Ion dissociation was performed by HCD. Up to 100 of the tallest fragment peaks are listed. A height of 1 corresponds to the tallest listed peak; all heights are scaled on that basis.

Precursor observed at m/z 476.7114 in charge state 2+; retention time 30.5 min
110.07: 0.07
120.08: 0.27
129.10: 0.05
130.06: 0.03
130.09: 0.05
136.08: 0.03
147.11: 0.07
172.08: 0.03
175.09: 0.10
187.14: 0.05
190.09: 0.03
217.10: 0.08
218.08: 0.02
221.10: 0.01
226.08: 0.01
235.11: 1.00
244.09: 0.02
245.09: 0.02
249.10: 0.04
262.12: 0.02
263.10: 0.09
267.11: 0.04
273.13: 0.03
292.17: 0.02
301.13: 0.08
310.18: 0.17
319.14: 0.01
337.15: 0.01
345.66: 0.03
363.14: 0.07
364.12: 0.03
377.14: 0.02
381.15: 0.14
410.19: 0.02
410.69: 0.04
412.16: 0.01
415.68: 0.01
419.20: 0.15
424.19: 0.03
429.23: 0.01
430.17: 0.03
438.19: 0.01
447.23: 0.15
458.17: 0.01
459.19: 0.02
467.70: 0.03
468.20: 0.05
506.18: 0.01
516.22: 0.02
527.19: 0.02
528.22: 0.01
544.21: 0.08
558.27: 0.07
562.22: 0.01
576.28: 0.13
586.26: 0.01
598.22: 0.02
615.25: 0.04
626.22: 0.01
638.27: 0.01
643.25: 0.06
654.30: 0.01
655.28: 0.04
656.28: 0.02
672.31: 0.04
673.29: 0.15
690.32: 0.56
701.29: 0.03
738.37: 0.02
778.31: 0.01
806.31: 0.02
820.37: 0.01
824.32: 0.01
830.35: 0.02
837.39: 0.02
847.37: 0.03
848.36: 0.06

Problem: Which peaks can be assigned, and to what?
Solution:
147.11,y1
310.18,y2
447.23,y3
576.28,y4
690.32,y5
345.66,y5++
837.39,y6
419.20,y6++
263.10,b2
377.14,b3
506.18,b4
643.25,b5
806.31,b6
129.10,y1-H2O
130.09,y1-NH3
292.17,y2-H2O
429.23,y3-H2O
558.27,y4-H2O
672.31,y5-H2O
673.29,y5-NH3
337.15,y5-NH3++
820.37,y6-NH3
410.19,y6-H2O++
410.69,y6-NH3++
245.09,b2-H2O
626.22,b5-NH3
235.11,a2
615.25,a5
778.31,a6
467.70,precursor-H2O++
468.20,precursor-NH3++
226.08,int. NE-H2O
244.09,int. NE
249.10,int. EH-H2O
262.12,int. FN
267.11,int. EH
273.13,int. HY-CO
301.13,int. HY
363.14,int. NEH-H2O
381.15,int. NEH
412.16,int. EHY-H2O
430.17,int. EHY
528.22,int. FNEH
544.21,int. NEHY
110.07,imm H
120.08,imm F
136.08,imm Y

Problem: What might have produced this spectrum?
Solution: DFNEHYK (confidence 99%)

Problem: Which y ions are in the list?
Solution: y1, y2, y3, y4, y5 and y6.

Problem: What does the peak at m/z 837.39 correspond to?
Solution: At m/z 837.39 the ion is y6, which denotes the last 6 residues (FNEHYK), charge 1+.

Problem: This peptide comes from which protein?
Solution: Gamma-tubulin complex component 3 (TUBGCP3, Q96CW5), residues 881 to 887.